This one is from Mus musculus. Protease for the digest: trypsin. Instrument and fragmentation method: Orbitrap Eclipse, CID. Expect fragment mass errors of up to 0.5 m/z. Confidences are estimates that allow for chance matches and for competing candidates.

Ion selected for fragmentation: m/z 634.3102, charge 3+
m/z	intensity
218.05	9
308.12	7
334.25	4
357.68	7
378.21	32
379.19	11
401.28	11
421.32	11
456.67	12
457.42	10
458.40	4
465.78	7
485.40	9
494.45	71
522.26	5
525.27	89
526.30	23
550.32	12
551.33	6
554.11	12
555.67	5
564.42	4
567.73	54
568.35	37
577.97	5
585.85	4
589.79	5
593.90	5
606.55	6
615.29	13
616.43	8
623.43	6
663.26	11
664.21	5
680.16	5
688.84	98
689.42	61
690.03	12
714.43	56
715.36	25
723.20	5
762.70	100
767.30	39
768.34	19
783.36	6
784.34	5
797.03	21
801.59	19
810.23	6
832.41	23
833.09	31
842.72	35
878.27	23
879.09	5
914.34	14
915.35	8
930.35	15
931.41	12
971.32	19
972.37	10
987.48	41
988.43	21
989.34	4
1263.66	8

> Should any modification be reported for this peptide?
Yes. To be listed: a TMTpro tag on the N-terminus and carbamidomethylation on C11.

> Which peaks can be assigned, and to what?
762.70 is b(10)^2; 688.84 is b(9)^2; 525.27 is y(4); 494.45 is b(6)^2; 714.43 is b(3); 567.73 is b(7)^2; 987.48 is b(6); 767.30 is y(6); 842.72 is b(11)^2; 378.21 is y(3); 715.36 is b(3) M+1; 526.30 is y(4) M+1; 878.27 is b(12)^2; 988.43 is b(6) M+1; 768.34 is y(6) M+1; 971.32 is y(8); 801.59 is b(4); 930.35 is b(5); 914.34 is y(7); 615.29 is b(2); 379.19 is y(3) M+1; 401.28 is b(4)^2; 972.37 is y(8) M+1; 485.40 is b(6)-H2O^2; 218.05 is y(2); 915.35 is y(7) M+1; 1263.66 is b(8); 783.36 is b(4)-H2O; 623.43 is b(8)-H2O^2

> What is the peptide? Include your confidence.
(tmtpro)-YFVSEGFELFC(cam)AQ
Certainty: 0.99
Other contenders: none